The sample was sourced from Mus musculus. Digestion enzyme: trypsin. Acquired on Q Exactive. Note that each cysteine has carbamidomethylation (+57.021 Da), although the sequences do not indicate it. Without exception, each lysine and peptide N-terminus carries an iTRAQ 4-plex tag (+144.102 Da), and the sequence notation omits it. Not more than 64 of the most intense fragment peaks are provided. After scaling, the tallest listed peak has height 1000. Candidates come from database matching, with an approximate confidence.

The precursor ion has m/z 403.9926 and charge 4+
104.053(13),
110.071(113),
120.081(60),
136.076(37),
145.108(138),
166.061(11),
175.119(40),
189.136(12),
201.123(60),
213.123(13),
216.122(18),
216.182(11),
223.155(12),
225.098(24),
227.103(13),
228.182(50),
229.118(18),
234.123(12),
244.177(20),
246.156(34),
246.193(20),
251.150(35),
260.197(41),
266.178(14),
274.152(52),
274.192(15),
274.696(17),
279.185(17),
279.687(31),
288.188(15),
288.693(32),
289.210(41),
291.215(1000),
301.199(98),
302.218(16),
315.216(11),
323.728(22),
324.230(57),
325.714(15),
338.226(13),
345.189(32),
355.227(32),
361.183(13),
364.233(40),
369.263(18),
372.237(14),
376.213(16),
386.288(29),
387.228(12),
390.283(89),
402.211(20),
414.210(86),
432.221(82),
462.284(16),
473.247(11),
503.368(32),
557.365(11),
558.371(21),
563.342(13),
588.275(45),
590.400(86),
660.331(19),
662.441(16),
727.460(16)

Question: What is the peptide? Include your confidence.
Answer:
1) EASIDILHSIVK (0.99)

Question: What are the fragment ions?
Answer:
mz,ion
291.215,y1
390.283,y2
503.368,y3
590.400,y4
727.460,y5
364.233,y5(2+)
274.152,b1
345.189,b2
432.221,b3
660.331,b5
274.192,y1-17
355.227,y5-18(2+)
414.210,b3-18
246.156,a1
201.123,int. SI
223.155,int. LH-28
225.098,int. HS
229.118,int. ID
251.150,int. LH
110.071,immonium H
145.108,cleaved tag

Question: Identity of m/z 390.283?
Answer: The m/z 390.283 peak is y2, meaning the last 2 residues (VK), charge 1+.

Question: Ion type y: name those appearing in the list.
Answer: y1, y2, y3, y4 and y5.

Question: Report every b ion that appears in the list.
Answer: b1, b2, b3 and b5.

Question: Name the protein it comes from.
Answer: 26S proteasome non-ATPase regulatory subunit 11 (Psmd11, Q8BG32), residues 21 to 32.